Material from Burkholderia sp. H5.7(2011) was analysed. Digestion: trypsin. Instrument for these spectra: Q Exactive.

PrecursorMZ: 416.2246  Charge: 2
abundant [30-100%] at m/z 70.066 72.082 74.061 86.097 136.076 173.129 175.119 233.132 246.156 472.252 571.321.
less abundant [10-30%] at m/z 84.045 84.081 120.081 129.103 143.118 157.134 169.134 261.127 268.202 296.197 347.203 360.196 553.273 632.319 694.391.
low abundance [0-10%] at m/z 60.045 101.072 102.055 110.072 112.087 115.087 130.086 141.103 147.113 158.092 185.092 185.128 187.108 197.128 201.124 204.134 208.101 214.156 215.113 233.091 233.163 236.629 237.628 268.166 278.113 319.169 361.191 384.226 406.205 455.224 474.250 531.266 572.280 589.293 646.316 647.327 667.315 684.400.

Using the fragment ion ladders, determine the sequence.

Precursor (2+) at m/z 416.2246: neutral mass 830.435 Da.

y ladder (C-terminus first), start = water + proton (19.018):
y1 175.119: +156.101 = R
y2 246.156: +71.037 = A
y4 472.252: +226.096 = a gap that fits E + P (order open)
y5 571.321: +99.069 = V
y6 684.400: +113.079 = L/I
Delta mass, final y ion to intact peptide (MH+): 147.04 = M(+15.99)

b ions in order from the N-terminus, measured from a proton (1.007):
b2 261.127: +260.120 = a gap that fits L/I + M(+15.99), or P + Y (order open)
b3 360.196: +99.069 = V

From these steps alone: M[+15.9949]LV{226.096}AR. Leu and Ile weigh the same, so both are written L.

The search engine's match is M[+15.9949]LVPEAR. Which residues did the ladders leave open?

226.096 Da is PE, whose residues add up to 226.095.
Total: 830.432 Da calculated, 830.435 Da from the precursor.

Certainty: 0.98
Ions assigned:
  86.097 immonium L/I
  472.252 y4
  72.082 immonium V
  246.156 y2
  233.132 a2
  175.119 y1
  70.066 immonium P
  571.321 y5
  360.196 b3
  261.127 b2
  296.197 b3-64
  84.045 immonium E-18
  236.629 y4(2+)
  197.128 b2-64
  158.092 y1-17
  384.226 precursor-64(2+)
  455.224 y4-17
  684.400 y6
  102.055 immonium E
  112.087 immonium R-17